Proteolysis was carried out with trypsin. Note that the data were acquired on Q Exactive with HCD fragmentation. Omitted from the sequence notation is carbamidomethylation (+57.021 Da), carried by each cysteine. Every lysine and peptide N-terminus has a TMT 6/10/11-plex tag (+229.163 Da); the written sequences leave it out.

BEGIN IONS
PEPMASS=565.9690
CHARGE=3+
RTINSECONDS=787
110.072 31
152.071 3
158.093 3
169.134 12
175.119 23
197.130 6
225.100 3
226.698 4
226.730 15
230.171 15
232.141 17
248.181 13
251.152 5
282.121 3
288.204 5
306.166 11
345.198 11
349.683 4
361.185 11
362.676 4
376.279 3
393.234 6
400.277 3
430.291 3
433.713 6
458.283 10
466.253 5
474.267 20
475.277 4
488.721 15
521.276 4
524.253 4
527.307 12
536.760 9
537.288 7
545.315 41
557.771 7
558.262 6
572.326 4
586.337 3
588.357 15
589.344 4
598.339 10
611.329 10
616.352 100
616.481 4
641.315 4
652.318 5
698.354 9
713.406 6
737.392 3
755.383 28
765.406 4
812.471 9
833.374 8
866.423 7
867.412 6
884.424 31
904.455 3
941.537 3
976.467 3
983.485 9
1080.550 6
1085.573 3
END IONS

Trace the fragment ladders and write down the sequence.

Converting the precursor at m/z 565.9690 (3+) to neutral mass gives 1694.885 Da.

For the y series, read from the C-terminus and start from water plus a proton (19.018):
y1 175.119: +156.101 = R
y2 232.141: +57.022 = G
y3 361.185: +129.044 = E
y4 474.267: +113.082 = L/I
y5 611.329: +137.062 = H
y6 698.354: +87.025 = S
y7 755.383: +57.029 = G
y8 884.424: +129.041 = E
y9 983.485: +99.061 = V
y10 1080.550: +97.065 = P
Beyond the last y ion, up to the whole peptide (MH+): 615.34 = a stretch of undetermined residues

The b series is read from the N-terminus and starts from a proton (1.007):
b1 345.198: +344.191 = D with the terminal +229.16
b2 458.283: +113.085 = L/I
b3 545.315: +87.032 = S
b4 616.352: +71.037 = A
b5 713.406: +97.054 = P
b6 812.471: +99.065 = V
b(n) 1085.573: +273.102 = a gap, perhaps C(+57.02) + L/I, or S + W

Result: DLSAPVEGSHLEGR, 1694.879 Da (calculated). Telling L from I takes more than these masses.

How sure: probable
Annotated peaks:
ion	m/z
immonium H	110.072
y1-17	158.093
int PV-28	169.134
y1	175.119
int PV	197.130
int SH	225.100
tag ion	230.171
y2	232.141
int HL	251.152
int GSH	282.121
y5(2+)	306.166
b1	345.198
y6(2+)	349.683
y3	361.185
a2	430.291
y8-18(2+)	433.713
b2	458.283
y4	474.267
y4+i	475.277
b3-18	527.307
b3	545.315
a4	588.357
b4-18	598.339
y5	611.329
b4	616.352
y6	698.354
b5	713.406
y7	755.383
b6	812.471
y8-18	866.423
y8-18+i	867.412
y8	884.424
y9	983.485
y10	1080.550
b9	1085.573